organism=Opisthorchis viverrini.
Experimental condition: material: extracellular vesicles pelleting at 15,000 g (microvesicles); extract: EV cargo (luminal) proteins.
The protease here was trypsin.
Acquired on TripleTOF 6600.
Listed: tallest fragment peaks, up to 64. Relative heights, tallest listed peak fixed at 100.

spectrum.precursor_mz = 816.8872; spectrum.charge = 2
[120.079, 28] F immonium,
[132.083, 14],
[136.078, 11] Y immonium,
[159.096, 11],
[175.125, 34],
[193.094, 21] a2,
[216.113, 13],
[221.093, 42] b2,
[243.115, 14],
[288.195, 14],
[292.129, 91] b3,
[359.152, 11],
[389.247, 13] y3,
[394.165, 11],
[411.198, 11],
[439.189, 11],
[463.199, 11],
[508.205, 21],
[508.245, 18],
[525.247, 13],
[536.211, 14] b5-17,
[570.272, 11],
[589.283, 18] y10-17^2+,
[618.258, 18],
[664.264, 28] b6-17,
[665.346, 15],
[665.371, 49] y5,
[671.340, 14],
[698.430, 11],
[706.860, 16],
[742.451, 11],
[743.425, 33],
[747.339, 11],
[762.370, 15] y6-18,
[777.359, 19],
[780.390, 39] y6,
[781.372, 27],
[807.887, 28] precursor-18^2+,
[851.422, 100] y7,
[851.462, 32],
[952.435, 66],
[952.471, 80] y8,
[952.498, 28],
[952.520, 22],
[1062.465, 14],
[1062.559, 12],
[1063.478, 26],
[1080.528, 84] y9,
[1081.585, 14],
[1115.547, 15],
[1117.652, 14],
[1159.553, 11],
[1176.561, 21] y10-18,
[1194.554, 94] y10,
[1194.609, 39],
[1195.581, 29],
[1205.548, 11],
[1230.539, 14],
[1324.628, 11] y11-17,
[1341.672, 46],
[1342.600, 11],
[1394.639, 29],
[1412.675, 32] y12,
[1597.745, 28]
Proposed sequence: GYAFNQTADFETIR - 99%
Formula: C73H105N19O24
Monoisotopic mass: 1631.7580 Da
Explained intensity: 49%
Source protein: Uncharacterized protein (T265_07205, A0A074ZPT1)
Position in protein: 213-226
Precursor neutral mass: 1631.760 Da
Stretches of unproven order: G1-Y2, F10-E11, T12-R14